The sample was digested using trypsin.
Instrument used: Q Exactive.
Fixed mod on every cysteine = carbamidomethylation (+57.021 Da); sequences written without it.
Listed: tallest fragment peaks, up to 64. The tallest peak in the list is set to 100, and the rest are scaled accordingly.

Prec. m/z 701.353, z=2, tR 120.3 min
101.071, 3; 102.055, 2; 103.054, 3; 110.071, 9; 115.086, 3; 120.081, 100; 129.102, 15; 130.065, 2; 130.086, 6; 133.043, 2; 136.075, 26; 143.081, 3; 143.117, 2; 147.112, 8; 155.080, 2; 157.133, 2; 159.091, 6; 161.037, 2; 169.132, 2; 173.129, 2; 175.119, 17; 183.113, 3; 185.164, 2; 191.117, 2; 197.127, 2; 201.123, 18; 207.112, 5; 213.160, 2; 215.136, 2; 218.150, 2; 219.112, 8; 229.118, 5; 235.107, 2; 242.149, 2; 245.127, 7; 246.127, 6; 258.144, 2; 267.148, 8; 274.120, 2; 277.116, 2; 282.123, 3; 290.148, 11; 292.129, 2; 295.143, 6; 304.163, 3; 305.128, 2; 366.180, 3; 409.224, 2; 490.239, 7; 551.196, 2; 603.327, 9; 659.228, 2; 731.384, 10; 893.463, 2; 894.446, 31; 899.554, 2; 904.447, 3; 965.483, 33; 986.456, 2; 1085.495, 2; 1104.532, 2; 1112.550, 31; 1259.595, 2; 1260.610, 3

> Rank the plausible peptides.
#1 AAFFAYQLWER	99%

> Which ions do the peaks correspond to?
mz,ion
120.081,immonium F
965.483,y7+
894.446,y6+
1112.550,y8+
136.075,immonium Y
175.119,y1+
290.148,b3+
731.384,y5+
603.327,y4+
219.112,int. AF
267.148,int. FF-CO
490.239,y3+
159.091,immonium W
295.143,int. FF
207.112,int. AY-CO
101.071,immonium Q
366.180,int. AFF
304.163,y2+
115.086,a2+
143.081,b2+
102.055,immonium E
235.107,int. AY
191.117,int. AF-CO
292.129,int. YQ
242.149,int. QL

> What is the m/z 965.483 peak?
Ion y7+ is the peak at m/z 965.483: the last 7 residues (AYQLWER), charge 1+.

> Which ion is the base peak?
The peak at m/z 120.081 belongs to immonium F, i.e. the immonium ion of phenylalanine.

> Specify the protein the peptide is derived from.
ECE (MEDL_6329, A0A8S3QAV0), residues 523 to 533.